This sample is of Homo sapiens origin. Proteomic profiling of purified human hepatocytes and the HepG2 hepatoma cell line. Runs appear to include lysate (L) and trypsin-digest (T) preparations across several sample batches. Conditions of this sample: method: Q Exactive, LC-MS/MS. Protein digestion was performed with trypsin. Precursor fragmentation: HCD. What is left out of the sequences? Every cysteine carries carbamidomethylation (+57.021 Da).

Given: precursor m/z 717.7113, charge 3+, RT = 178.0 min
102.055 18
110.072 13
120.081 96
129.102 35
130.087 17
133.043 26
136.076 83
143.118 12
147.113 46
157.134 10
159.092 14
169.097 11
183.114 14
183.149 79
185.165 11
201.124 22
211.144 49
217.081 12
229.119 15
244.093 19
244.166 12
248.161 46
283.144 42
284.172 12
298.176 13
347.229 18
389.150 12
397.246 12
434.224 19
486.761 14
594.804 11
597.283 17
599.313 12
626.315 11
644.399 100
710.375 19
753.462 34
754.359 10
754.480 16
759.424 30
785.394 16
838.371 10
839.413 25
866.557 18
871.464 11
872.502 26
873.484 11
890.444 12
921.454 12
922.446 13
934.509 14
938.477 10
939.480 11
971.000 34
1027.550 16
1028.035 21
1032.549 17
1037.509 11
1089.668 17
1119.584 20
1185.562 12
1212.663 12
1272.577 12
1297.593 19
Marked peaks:
147.113  y1 +K
248.161  y2 +T
347.229  y3 +V
644.399  y6 +PSL
759.424  y7 +D
872.502  y8 +L
1032.549  y9 +C
921.454  y15^2+
971.000  y16^2+ +V
1027.550  y17^2+ +L
211.144  b2 +PL
871.464  b7
486.761  b8^2+ +T
1119.584  b9 +F
754.359  b12^2+ +CLD
129.102  y1-18
130.087  y1-17
183.149  a2
183.114  internal SL-18
201.124  internal SL
229.119  internal VE
298.176  internal PSL
389.150  internal CLD
397.246  internal PSLV
102.055  imm E
120.081  imm F
133.043  imm C(cam)
Possible identities:
* PLVERFETFCLDPSLVTK - near certain
Modified residues: only the fixed ones
Calculated mass: 2150.1082 Da
Backbone bonds with an ion: 12 of 17
Species: Homo sapiens
Precursor neutral mass: 2150.112 Da
Stretches of unproven order: E4-E7, P13-L15